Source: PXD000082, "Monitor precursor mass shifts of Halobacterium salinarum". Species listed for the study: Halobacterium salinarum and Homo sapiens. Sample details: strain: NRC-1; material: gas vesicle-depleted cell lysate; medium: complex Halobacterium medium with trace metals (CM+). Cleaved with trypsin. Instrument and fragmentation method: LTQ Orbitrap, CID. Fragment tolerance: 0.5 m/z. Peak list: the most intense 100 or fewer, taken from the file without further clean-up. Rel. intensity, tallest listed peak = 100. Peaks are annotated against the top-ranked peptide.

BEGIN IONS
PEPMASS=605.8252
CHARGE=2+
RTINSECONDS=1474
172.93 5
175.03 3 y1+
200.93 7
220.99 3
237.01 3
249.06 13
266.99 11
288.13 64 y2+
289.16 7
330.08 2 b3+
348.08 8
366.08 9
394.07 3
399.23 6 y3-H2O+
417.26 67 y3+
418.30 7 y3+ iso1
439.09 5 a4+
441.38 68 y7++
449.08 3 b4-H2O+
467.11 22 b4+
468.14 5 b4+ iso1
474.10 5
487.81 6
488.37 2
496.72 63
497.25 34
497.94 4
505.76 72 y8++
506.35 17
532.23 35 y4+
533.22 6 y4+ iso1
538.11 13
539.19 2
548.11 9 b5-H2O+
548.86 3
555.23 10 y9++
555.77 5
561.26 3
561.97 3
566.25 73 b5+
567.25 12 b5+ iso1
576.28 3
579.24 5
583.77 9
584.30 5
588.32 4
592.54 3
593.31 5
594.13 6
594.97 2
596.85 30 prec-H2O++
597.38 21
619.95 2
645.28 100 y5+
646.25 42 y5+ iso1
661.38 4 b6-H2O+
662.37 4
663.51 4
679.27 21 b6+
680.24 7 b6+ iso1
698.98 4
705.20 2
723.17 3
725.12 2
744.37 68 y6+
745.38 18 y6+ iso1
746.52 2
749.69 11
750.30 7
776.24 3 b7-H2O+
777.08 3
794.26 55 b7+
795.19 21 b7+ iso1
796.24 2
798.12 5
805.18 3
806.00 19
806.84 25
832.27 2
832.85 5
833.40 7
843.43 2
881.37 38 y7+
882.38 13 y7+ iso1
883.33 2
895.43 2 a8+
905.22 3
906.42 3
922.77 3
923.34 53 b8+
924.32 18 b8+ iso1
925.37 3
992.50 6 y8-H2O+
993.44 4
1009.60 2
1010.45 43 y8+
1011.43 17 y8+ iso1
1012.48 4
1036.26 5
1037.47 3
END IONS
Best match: TVEHVIDELR, high
Molecular formula: C52H87N15O18; Monoisotopic mass: 1209.6354 Da; Precursor error: +0.4 ppm; Source protein: Probable SepF protein (sepF, Q9HM94); Protein positions: 74-83; Neutral mass: 1209.636 Da; Residues the ladder does not order: none